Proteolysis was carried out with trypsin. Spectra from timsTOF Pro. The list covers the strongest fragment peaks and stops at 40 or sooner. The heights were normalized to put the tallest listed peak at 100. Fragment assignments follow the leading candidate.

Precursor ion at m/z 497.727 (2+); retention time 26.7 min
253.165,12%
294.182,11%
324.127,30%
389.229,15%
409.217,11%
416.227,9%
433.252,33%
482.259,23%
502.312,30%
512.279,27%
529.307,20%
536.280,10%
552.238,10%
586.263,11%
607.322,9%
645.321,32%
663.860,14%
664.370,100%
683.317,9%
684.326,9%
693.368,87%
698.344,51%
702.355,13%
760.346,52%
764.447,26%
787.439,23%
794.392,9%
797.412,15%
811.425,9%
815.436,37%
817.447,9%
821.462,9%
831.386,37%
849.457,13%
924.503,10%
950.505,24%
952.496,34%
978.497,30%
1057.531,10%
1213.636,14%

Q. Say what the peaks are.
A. 294.182 [y2], 482.259 [y4], 645.321 [y5], 760.346 [y6], 831.386 [y7]

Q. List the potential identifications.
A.
1. YADYSTFK | confident, 99%

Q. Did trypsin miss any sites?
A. No, none.

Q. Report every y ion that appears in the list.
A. y2, y4, y5, y6 and y7.